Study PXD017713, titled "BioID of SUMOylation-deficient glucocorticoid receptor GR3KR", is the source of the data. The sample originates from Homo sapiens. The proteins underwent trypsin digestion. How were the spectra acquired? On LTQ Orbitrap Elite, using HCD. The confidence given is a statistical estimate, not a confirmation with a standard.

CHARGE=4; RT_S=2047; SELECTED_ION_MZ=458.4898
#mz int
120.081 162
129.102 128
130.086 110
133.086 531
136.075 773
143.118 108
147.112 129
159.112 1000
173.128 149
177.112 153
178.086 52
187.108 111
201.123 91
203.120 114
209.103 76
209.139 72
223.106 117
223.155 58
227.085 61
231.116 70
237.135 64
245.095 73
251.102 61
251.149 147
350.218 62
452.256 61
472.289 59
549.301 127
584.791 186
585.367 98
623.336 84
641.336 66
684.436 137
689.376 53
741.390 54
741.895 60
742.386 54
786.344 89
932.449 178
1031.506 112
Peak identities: y1 at 147.112; y5 at 623.336; y8 at 932.449; y9 at 1031.506; y10²⁺ at 584.791; y11²⁺ at 641.336; y13²⁺ at 741.390; b2 at 187.108; y1-H2O at 129.102; y1-NH3 at 130.086; y6-H2O at 742.386; a2 at 159.112; internal SI-CO at 173.128; internal SI at 201.123; internal HV-CO at 209.139; internal YS-CO at 223.106; internal LH-CO at 223.155; internal HV at 237.135; internal YS at 251.102; internal LH at 251.149; internal LHV at 350.218; immonium F at 120.081; immonium Y at 136.075; y13²⁺+i at 741.895
Call: SVYSILHVGDHTEFVK, high
Modifications: none; Calculated monoisotopic mass: 1829.9312 Da; Precursor mass error: -0.6 ppm; Intensity explained: 68%; Bond coverage: 8 of 15; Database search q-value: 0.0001; Organism: Homo sapiens; Neutral mass: 1829.930 Da; Residues whose order the peaks leave open: S1-V2, S4-I5, G9-H11, T12-V15